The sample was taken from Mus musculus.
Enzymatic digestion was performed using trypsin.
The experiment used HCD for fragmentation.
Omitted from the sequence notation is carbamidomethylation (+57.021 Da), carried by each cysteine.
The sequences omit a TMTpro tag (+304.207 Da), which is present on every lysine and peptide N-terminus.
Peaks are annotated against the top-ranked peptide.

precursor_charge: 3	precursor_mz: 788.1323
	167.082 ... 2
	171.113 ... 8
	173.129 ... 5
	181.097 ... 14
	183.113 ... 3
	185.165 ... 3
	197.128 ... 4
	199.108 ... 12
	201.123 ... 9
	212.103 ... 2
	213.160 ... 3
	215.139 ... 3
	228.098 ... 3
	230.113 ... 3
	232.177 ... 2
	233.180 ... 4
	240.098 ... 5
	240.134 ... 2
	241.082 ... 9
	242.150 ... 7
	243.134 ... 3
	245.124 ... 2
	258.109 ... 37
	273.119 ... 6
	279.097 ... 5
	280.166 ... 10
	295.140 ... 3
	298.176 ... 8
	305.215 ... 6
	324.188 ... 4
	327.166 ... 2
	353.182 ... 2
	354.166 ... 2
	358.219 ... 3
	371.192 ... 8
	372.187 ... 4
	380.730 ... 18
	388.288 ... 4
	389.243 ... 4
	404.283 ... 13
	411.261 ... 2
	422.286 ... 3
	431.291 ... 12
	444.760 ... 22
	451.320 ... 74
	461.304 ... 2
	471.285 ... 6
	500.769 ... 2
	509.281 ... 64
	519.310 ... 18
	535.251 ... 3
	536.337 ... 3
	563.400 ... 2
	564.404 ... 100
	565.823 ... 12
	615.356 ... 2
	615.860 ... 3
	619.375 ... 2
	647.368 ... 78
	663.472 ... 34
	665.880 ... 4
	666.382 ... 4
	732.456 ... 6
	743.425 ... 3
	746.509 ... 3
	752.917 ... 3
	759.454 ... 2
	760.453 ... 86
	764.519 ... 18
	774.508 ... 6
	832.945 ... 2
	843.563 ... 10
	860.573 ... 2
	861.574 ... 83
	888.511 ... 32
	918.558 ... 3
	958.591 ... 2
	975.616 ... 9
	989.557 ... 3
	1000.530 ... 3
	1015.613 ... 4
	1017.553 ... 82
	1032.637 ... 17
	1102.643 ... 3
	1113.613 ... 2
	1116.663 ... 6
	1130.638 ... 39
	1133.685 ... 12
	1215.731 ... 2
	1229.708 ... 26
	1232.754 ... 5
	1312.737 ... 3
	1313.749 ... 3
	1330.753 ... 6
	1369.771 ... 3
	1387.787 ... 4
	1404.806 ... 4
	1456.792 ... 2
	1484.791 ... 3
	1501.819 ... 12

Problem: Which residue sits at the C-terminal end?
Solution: That is lysine (K).

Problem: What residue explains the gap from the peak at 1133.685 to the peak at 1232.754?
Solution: gap=99.069; residue=valine (V); residue mass=99.068

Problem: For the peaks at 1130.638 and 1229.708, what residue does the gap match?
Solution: A gap of 99.070 fits valine (V), residue mass 99.068.

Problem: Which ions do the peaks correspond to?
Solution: int PT-CO (171.113) | int VT-CO (173.129) | int PT-H2O (181.097) | int VT-H2O (183.113) | int IV-CO (185.165) | int PT (199.108) | int VT (201.123) | int NP (212.103) | int IV (213.160) | int EI-CO (215.139) | int QE-CO (230.113) | int QE-H2O (240.098) | int QI (242.150) | int EI (243.134) | int QE (258.109) | int TGN (273.119) | int PTV-H2O (280.166) | int PTV (298.176) | tag ion (305.215) | int IQE-H2O (353.182) | int IQE (371.192) | int VTGN (372.187) | b1+ (404.283) | int PTVI (411.261) | y5-H2O++ (422.286) | y5++ (431.291) | y1+ (451.320) | b2+ (519.310) | y2+ (564.404) | a3+ (619.375) | b3+ (647.368) | y3+ (663.472) | a4+ (732.456) | b4-NH3+ (743.425) | y4-H2O+ (746.509) | b4+ (760.453) | y4+ (764.519) | y5-H2O+ (843.563) | y5+ (861.574) | b5+ (888.511) | y6-NH3+ (958.591) | y6+ (975.616) | a6+ (989.557) | b6-NH3+ (1000.530) | y7-NH3+ (1015.613) | b6+ (1017.553) | y7+ (1032.637) | a7+ (1102.643) | b7-NH3+ (1113.613) | y8-NH3+ (1116.663) | b7+ (1130.638) | y8+ (1133.685) | y9-NH3+ (1215.731) | b8+ (1229.708) | y9+ (1232.754) | b9-H2O+ (1312.737) | b9-H2O+ M+1 (1313.749) | b9+ (1330.753) | b10-H2O+ (1369.771) | b10+ (1387.787) | b11-NH3+ (1484.791) | b11+ (1501.819)

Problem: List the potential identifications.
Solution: VDQIQEIVTGNPTVIK, 99%